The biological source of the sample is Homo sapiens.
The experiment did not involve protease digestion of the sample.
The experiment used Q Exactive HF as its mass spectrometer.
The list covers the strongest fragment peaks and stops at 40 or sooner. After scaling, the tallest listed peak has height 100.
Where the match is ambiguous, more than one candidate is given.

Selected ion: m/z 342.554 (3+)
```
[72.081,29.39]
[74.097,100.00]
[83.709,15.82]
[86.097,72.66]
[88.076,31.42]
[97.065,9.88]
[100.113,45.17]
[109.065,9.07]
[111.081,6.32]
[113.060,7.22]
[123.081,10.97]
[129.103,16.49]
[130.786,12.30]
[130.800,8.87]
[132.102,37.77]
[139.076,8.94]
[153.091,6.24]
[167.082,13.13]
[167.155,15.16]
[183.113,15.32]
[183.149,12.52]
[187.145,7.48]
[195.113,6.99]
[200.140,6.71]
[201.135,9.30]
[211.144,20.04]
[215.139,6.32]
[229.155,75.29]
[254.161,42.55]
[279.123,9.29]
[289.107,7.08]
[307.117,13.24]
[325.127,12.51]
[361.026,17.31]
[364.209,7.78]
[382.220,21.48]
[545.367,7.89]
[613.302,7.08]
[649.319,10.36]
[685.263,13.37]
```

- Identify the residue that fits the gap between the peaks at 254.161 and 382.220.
  Peak-to-peak difference 128.059; matches glutamine (Q), residue mass 128.059.

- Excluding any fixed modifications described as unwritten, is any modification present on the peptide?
  None.

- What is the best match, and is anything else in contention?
  RPQVAKTLL [99%]

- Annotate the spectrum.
  132.102 = y_1; 545.367 = y_5; 254.161 = b_2; 382.220 = b_3; 229.155 = y_4-NH3++; 364.209 = b_3-H2O; 72.081 = imm V; 86.097 = imm L/I

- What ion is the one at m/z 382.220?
  m/z 382.220 corresponds to b_3, i.e. the first 3 residues (RPQ), charge 1+.

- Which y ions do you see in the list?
  y1 and y5.